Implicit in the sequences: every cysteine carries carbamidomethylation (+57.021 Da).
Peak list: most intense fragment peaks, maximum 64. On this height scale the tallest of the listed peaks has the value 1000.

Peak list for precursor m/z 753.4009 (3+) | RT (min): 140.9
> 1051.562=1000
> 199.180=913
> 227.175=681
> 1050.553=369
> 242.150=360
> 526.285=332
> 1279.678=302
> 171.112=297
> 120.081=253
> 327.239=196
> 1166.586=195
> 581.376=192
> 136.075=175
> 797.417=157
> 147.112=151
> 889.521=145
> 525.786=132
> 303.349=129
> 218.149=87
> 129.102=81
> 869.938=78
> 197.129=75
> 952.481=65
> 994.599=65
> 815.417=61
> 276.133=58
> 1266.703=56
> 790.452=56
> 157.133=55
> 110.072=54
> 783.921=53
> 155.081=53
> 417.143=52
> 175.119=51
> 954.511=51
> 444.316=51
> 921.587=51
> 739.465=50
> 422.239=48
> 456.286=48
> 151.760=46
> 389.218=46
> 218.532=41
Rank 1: IGAIFQTNM(ox)DTENLIHLIAK
Certainty: high
Not ruled out: none close
Formula: C100H164N26O31S
Monoisotopic mass: 2257.1777 Da
Backbone bonds with an ion: 9 of 19
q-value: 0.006
Protein: Amidophosphoribosyltransferase (purF, B9L6C7)
Position in protein: 118-137
Residues whose order the peaks leave open: I1-G2, F5-M9, D10-E12, N13-I15
Peak assignments:
> 1051.562=1000 (?)
> 199.180=913 (?)
> 227.175=681 (?)
> 1050.553=369 (?)
> 242.150=360 (b3)
> 526.285=332 (?)
> 1279.678=302 (?)
> 171.112=297 (b2)
> 120.081=253 (imm(F))
> 327.239=196 (?)
> 1166.586=195 (?)
> 581.376=192 (y5)
> 136.075=175 (?)
> 797.417=157 (?)
> 147.112=151 (y1)
> 889.521=145 (?)
> 525.786=132 (?)
> 303.349=129 (?)
> 218.149=87 (y2)
> 129.102=81 (y1-H2O)
> 869.938=78 (y15-H2O++)
> 197.129=75 (?)
> 952.481=65 (y16++)
> 994.599=65 (?)
> 815.417=61 (?)
> 276.133=58 (?)
> 1266.703=56 (y11)
> 790.452=56 (?)
> 157.133=55 (?)
> 110.072=54 (imm(H))
> 783.921=53 (?)
> 155.081=53 (?)
> 417.143=52 (?)
> 175.119=51 (?)
> 954.511=51 (?)
> 444.316=51 (y4)
> 921.587=51 (y8)
> 739.465=50 (?)
> 422.239=48 (?)
> 456.286=48 (?)
> 151.760=46 (?)
> 389.218=46 (int IFQ)
> 218.532=41 (?)

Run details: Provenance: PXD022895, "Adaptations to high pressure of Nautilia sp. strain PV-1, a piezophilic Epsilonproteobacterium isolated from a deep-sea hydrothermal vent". The sample comes from Nautilia sp. PV-1. Sample conditions: strain: PV-1; material: cells; genome: NZ_CP026530. Protein cleavage by trypsin. For these measurements the instrument was Q Exactive HF.